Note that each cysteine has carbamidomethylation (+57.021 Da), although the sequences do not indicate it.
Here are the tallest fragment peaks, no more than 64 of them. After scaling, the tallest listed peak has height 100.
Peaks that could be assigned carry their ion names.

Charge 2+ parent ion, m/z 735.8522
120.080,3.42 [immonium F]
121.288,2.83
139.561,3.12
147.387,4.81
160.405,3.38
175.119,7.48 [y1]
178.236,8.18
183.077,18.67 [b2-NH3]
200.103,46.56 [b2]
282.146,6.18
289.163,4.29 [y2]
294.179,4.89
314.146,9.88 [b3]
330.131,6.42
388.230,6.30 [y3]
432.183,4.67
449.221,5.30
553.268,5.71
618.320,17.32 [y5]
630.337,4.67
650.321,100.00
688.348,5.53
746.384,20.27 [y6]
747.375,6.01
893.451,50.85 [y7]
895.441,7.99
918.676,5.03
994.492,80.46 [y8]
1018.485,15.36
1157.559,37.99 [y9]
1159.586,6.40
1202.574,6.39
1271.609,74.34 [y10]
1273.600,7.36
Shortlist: {"AQNYTFQTEVNR": "99%"}
Modified residues: none; Chemical formula: C63H95N19O22; Calculated monoisotopic mass: 1469.6899 Da; Share of listed intensity explained: 63%; Bonds covered: 9 of 11; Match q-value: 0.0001; Order not shown by the fragments: A1-Q2, T8-E9

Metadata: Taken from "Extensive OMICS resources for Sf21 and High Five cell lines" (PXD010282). The study covers Spodoptera frugiperda and Trichoplusia ni. Proteolysis was carried out with trypsin. These are deconvoluted peaks, so an ion of higher charge, the precursor included, can appear at its 1+ m/z.